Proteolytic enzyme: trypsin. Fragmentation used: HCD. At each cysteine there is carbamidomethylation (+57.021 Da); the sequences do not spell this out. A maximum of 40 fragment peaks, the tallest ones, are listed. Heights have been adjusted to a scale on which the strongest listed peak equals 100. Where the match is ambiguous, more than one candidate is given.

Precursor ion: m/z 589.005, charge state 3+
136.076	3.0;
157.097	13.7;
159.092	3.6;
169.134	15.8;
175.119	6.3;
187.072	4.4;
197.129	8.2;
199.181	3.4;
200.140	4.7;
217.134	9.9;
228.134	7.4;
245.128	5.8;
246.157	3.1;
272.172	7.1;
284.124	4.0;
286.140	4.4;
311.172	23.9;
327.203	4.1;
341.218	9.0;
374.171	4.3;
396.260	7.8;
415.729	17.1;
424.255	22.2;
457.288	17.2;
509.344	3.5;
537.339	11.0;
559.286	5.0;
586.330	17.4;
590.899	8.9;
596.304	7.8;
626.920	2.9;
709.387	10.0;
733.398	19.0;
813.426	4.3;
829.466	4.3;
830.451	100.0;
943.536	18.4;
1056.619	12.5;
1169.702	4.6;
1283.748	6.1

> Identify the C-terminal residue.
Arginine, symbol R.

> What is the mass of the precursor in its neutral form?
M = (m/z − 1.00728) × 3 = 1763.993 Da.

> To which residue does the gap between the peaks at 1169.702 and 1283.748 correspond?
A residue mass of 114.043, that of asparagine (N), matches the observed gap of 114.046.

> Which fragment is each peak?
y1 175.119, y2 272.172, y4 457.288, y5 586.330, y6 733.398, y7 830.451, y7^2+ 415.729, y8 943.536, y9 1056.619, y10 1169.702, y11 1283.748, b2 157.097, b3 286.140, b6 596.304, b7 709.387, y7-NH3 813.426, internal-PV-CO 169.134, internal-GE 187.072, internal-PV 197.129, internal-NL-CO 200.140, internal-PF-CO 217.134, internal-NL 228.134, internal-PF 245.128, internal-GEP 284.124, internal-PVN 311.172, internal-VNL 327.203, internal-NLL 341.218, internal-PFQ[+0.9840] 374.171, internal-PVNL 424.255, internal-PVNLL 537.339, internal-PFQ[+0.9840]GK 559.286

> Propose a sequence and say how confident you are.
1. VGEPVNLLIPFQ[+0.9840]GKPR (confidence 0.99)

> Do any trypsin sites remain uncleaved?
No missed sites.

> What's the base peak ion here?
At m/z 830.451: y7, corresponding to the last 7 residues (PFQGKPR), charge 1+.

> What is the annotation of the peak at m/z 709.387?
The identity of the m/z 709.387 peak is b7: the first 7 residues (VGEPVNL), charge 1+.

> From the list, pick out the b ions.
b2, b3, b6 and b7.